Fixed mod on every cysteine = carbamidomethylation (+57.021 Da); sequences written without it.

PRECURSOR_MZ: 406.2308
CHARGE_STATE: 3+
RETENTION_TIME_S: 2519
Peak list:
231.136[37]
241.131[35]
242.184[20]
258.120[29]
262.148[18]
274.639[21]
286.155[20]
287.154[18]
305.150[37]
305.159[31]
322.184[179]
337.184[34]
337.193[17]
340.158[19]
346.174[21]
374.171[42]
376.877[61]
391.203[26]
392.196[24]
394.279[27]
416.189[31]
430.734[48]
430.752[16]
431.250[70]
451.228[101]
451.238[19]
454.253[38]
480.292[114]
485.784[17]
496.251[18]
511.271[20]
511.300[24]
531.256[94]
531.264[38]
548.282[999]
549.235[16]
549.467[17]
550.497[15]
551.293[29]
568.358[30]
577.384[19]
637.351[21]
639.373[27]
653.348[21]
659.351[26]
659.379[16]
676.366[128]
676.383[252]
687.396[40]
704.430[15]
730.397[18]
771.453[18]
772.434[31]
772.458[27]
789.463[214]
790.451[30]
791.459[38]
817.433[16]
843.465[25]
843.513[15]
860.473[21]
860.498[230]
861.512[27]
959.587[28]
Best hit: AWVALKPEFR [near certain, 99%]
Calculated monoisotopic mass: 1215.6764 Da; Intensity explained: 65%; Bonds covered: 7 of 9; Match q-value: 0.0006; Protein's organism: Candidatus Lokiarchaeum
Matched peaks: y4 = 548.282 | y5 = 676.383 | y7 = 860.498 | y6 = 789.463 | y2 = 322.184 | y8^2 = 480.292 | y3 = 451.228 | y4-NH3 = 531.256 | internal-PEF = 374.171 | y6-NH3 = 772.434 | y2-NH3 = 305.159 | b2 = 258.120 | y5-NH3 = 659.351 | y7-NH3 = 843.465 | internal-WV = 286.155 | internal-LK = 242.184 | y6-H2O = 771.453 | y7^2 = 430.752

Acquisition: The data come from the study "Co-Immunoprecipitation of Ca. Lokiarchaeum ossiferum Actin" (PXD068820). The sample was obtained from Candidatus Lokiarchaeum ossiferum. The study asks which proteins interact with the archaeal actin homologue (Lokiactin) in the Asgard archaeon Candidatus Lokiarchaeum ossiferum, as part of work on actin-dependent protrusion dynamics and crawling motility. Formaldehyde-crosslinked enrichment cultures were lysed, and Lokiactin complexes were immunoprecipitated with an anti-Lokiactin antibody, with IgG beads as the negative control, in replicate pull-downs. The sample: material: formaldehyde-crosslinked cell lysate; treatment: IgG beads (control); extract: immunoprecipitation, on-bead digest. The protein sample was treated with trypsin for digestion. The spectra were recorded on timsTOF HT.